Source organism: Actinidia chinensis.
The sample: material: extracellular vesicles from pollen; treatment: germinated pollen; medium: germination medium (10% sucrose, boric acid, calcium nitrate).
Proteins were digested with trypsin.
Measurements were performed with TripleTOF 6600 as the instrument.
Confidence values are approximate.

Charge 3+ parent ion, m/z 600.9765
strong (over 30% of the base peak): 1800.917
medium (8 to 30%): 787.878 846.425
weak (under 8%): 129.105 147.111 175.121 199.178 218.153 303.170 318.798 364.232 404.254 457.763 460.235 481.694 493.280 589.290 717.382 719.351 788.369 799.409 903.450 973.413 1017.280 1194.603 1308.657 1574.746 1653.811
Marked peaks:
1800.917: precursor
787.878: y14++
846.425: y8
1574.746: y14
719.351: y13++
493.280: b4
589.290: y11-NH3++
717.382: y7
199.178: a2
218.153: y2
129.105: y1-H2O
147.111: y1
364.232: b3
404.254: y4
1194.603: y11
1308.657: y12
Candidate sequences:
1. LLHENYGKEDPTSVAK	99%
Molecular formula: C79H125N21O27
Calculated monoisotopic mass: 1799.9054 Da
Precursor mass error: +1.3 ppm
Matched intensity: 87%
Neutral mass: 1799.908 Da
Order not fixed by the main ion series: Y6-K8, D10-T12, S13-V14